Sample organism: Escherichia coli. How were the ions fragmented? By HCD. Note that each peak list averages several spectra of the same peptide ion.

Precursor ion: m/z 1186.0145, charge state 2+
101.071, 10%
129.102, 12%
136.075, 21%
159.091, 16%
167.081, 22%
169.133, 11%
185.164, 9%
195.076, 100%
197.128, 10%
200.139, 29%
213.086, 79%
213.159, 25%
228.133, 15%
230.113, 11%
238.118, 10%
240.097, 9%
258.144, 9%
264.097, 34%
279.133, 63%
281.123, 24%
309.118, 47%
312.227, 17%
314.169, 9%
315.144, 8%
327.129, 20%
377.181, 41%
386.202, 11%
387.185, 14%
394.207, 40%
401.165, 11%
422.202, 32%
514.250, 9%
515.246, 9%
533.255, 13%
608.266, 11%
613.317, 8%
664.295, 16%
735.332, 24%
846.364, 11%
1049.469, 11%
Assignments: 533.255: y4 | 664.295: y5 | 735.332: y6 | 1049.469: y8 | 129.102: y1-H2O | 258.144: y2-H2O | 386.202: y3-H2O | 387.185: y3-NH3 | 515.246: y4-H2O | 846.364: y7-NH3 | 101.071: Q immonium | 136.075: Y immonium | 159.091: W immonium
What it could be:
1) EM[Carbamidomethyl]NIADYDAELWQAMEQEK (confidence 0.25)
2) EMNIADYDAE[Carbamidomethyl]LWQAMEQEK (confidence 0.10)
3) [Carbamidomethyl]-EMNIADYDAELWQAMEQEK (confidence 0.05)
4) EMNIADYD[Carbamidomethyl]AELWQAMEQEK (confidence 0.05)
5) none of these (confidence 0.55)
Too few site-determining ions to place the modification firmly.